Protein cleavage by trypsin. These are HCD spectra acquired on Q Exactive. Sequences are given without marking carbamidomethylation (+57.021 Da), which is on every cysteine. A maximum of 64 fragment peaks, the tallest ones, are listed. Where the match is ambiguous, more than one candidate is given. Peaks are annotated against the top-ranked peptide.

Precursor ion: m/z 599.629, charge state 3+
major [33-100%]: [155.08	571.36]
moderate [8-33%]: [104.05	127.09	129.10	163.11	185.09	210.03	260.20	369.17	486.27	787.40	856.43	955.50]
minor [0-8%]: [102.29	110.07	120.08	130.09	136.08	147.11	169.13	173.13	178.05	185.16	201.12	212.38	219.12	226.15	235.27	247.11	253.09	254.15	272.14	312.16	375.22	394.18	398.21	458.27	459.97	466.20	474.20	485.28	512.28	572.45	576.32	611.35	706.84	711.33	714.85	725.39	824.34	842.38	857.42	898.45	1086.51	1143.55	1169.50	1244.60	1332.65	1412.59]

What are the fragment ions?
b2+ 155.08; a2+ 127.09; y7+ 856.43; y8+ 955.50; y1-H2O+ 129.10; imm. M 104.05; y2+ 260.20; b4+ 369.17; y6+ 725.39; y4+ 512.28; y13++ 714.85; b8+ 711.33; b3+ 254.15; y10+ 1143.55; y5+ 611.35; y1+ 147.11; imm. H 110.07; b12-NH3+ 1169.50; y11+ 1244.60; internal-PVD 312.16; y1-NH3+ 130.09; b9+ 842.38; internal-NVHD 466.20; a3+ 226.15; y3+ 375.22

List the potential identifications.
1. GPVDPSTGMVMNVHDLK (very high, 99%)

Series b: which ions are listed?
b2, b3, b4, b8 and b9.

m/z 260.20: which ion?
m/z 260.20 is labelled y2+, which refers to the last 2 residues (LK), charge 1+.

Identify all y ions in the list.
y1, y2, y3, y4, y5, y6, y7, y8, y10, y11 and y13.

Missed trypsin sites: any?
Zero missed sites.